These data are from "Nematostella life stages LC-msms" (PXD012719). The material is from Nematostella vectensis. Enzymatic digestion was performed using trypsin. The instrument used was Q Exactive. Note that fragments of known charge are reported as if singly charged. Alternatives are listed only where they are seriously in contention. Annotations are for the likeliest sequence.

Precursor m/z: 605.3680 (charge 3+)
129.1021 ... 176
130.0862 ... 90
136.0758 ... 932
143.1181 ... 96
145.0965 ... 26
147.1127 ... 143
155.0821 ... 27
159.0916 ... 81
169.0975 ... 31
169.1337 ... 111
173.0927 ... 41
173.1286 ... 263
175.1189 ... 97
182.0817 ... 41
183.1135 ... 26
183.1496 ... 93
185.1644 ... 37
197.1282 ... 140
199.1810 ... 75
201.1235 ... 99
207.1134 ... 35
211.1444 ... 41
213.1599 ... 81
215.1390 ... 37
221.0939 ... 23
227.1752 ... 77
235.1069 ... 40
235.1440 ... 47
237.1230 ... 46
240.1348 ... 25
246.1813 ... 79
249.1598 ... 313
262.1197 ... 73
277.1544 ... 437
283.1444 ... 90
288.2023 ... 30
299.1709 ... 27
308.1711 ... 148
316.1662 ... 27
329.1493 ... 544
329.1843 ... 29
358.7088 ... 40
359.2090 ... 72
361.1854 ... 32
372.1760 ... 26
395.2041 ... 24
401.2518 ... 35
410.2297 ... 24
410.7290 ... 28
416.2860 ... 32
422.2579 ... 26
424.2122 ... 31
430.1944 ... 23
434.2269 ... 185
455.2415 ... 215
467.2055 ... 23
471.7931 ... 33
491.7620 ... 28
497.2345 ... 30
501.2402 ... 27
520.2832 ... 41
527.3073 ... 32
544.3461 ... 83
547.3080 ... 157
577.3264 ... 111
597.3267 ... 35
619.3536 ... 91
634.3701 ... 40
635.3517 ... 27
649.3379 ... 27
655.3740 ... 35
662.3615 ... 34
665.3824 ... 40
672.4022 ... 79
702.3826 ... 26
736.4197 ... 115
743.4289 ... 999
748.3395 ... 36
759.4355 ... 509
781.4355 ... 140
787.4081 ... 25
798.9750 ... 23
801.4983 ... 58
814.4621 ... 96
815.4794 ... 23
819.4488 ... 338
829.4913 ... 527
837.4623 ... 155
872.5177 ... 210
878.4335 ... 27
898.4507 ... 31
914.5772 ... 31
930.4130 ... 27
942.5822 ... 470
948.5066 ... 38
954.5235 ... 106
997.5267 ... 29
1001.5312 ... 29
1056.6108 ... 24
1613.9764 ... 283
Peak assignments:
m/z 136.0758: imm Y
m/z 829.4913: b7
m/z 759.4355: y7
m/z 942.5822: b8
m/z 1613.9764: y14
m/z 173.1286: a2
m/z 872.5177: y8
m/z 129.1021: y1-H2O
m/z 147.1127: y1
m/z 201.1235: b2
m/z 619.3536: b5
m/z 130.0862: y1-NH3
m/z 544.3461: y5
m/z 246.1813: y2
m/z 672.4022: y6
m/z 801.4983: a7
m/z 520.2832: b4
m/z 358.7088: b6(2+)
m/z 655.3740: y6-NH3
m/z 471.7931: b8(2+)
m/z 416.2860: y4
m/z 914.5772: a8
m/z 329.1843: int(LSQ)
m/z 299.1709: int(QGL)
m/z 183.1135: b2-H2O
m/z 798.9750: y14-NH3(2+)
Shortlist: {"SIYRVPLLLSQQGLVK": "secure"}
PTMs: none | Chemical formula: C84H144N22O22 | Calculated monoisotopic mass: 1813.0826 Da | Intensity explained: 40% | Backbone bonds with an ion: 12 of 15 | Organism: Nematostella vectensis | Order not shown by the fragments: S1-I2, Y3-R4, G13-L14